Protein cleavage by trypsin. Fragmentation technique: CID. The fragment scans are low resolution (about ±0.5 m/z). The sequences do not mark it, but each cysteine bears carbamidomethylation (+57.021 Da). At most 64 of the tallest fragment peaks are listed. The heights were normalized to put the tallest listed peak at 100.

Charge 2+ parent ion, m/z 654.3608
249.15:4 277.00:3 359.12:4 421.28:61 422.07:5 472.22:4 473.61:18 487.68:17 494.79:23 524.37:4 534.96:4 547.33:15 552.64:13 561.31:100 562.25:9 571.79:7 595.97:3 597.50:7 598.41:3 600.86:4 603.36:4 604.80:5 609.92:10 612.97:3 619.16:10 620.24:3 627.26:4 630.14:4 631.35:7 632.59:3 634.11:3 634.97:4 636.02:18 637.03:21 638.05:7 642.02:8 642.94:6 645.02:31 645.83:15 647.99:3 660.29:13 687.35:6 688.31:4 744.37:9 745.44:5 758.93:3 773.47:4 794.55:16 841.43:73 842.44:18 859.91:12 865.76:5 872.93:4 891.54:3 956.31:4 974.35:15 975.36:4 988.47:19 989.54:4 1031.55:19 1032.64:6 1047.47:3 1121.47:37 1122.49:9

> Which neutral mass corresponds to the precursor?
Mass (neutral) 1306.707 Da, computed as (m/z − 1.00728) × 2.

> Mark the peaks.
y3+ = 359.12; y4+ = 472.22; y5+ = 603.36; y6+ = 660.29; y7+ = 773.47; y10+ = 1031.55; b2+ = 277.00; b4+ = 421.28; b6-NH3+ = 631.35; b7-H2O+ = 687.35; a2+ = 249.15; p-H2O++ = 645.02; y10+ isotope = 1032.64

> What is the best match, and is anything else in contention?
LYSGNLGMIALR
Assignment confidence: 0.98
Alternatives: none in contention

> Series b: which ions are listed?
b2 and b4.